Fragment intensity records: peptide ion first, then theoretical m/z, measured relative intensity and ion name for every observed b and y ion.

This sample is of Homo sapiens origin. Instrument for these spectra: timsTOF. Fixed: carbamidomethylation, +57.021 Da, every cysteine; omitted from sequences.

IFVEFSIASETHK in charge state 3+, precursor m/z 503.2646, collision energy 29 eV
261.160,544 (b2);
284.172,675 (y2);
301.151,482 (y5^2+);
385.219,465 (y3);
510.261,790 (y9^2+);
601.294,719 (y5);
636.339,474 (b5);
672.331,833 (y6);
785.415,798 (y7);
872.447,1000 (y8);
1019.516,509 (y9);
1148.558,96 (y10)

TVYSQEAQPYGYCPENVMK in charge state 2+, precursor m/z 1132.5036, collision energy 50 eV
377.222,403 (y3);
491.265,588 (y4);
708.320,219 (b6);
717.360,1000 (y6);
779.357,513 (b7);
877.391,588 (y7);
907.416,437 (b8);
1004.468,260 (b9);
1097.475,412 (y9);
1357.592,412 (y11)

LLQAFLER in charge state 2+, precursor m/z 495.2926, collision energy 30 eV
304.162,365 (y2);
355.234,385 (b3);
417.246,572 (y3);
426.271,610 (b4);
564.314,445 (y4);
635.351,1000 (y5);
763.410,928 (y6);
876.494,716 (y7)

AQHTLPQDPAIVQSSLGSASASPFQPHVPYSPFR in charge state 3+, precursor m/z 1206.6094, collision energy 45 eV
419.240,225 (y3);
438.210,594 (b4);
551.294,435 (b5);
766.388,565 (y6);
776.405,341 (b7);
891.432,471 (b8);
1099.568,319 (y9);
1172.606,1000 (b11);
1421.712,348 (y27^2+);
1590.809,348 (y30^2+)

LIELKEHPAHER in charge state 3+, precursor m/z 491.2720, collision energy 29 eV
356.218,1000 (b3);
441.220,729 (y3);
502.257,664 (y8^2+);
516.298,492 (b9^2+);
558.799,377 (y9^2+);
609.310,426 (y5);
623.320,672 (y10^2+);
679.862,762 (y11^2+);
746.369,565 (y6);
875.412,434 (y7);
1116.591,451 (y9)

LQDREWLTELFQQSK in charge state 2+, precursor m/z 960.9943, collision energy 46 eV
362.203,958 (y3);
490.262,504 (y4);
637.330,1000 (y5);
750.414,513 (y6);
828.400,655 (b6);
879.457,84 (y7);
941.484,487 (b7);
1042.532,344 (b8);
1093.589,613 (y9);
1284.658,286 (b10);
1431.727,76 (b11)

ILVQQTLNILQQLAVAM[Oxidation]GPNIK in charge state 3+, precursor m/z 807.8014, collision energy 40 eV
528.314,869 (y5);
683.409,590 (b6);
746.387,1000 (y7);
796.493,541 (b7);
916.492,623 (y9);
1023.620,344 (b9)

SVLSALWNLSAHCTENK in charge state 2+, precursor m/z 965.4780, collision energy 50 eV
300.192,468 (b3);
390.198,661 (y3);
458.261,1000 (b5);
491.246,716 (y4);
571.345,404 (b6);
788.336,404 (y6);
859.373,881 (y7);
871.467,239 (b8);
946.405,275 (y8);
1173.532,826 (y10)

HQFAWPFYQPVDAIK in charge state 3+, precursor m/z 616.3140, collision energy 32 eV
331.234,428 (y3);
413.193,512 (b3);
446.261,446 (y4);
457.719,554 (b7^2+);
484.230,1000 (b4);
589.316,247 (y10^2+);
642.382,139 (y6);
670.310,614 (b5);
767.362,560 (b6);
770.441,464 (y7);
914.431,253 (b7);
933.504,313 (y8);
1077.494,229 (b8);
1080.572,416 (y9)

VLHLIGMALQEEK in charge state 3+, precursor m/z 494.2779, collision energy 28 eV
463.303,1000 (b4);
633.408,729 (b6);
646.341,628 (y5);
691.379,143 (y12^2+);
764.449,729 (b7)

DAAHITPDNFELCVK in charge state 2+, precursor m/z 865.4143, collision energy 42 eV
395.167,701 (b4);
508.251,1000 (b5);
519.296,335 (y4);
609.299,683 (b6);
648.339,201 (y5);
706.352,427 (b7);
909.450,61 (y7);
935.422,165 (b9);
1024.477,293 (y8);
1082.490,451 (b10);
1121.530,165 (y9);
1222.577,116 (y10);
1324.617,171 (b12);
1335.661,250 (y11)

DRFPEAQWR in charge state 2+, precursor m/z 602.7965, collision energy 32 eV
272.135,723 (b2);
419.204,608 (b3);
489.257,200 (y3);
560.294,200 (y4);
645.299,815 (b5);
689.337,438 (y5);
716.336,400 (b6);
786.389,685 (y6);
844.395,438 (b7);
933.458,161 (y7);
1030.474,1000 (b8)

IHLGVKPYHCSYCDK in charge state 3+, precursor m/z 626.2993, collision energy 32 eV
251.150,539 (b2);
422.170,461 (y3);
485.181,803 (y7^2+);
615.239,727 (y9^2+);
646.832,769 (b11^2+);
672.266,1000 (y5);
679.287,427 (y10^2+);
728.364,188 (b12^2+);
757.332,649 (y12^2+);
808.379,949 (b13^2+);
813.874,496 (y13^2+);
832.296,829 (y6);
882.403,461 (y14^2+);
969.355,265 (y7);
1229.471,214 (y9)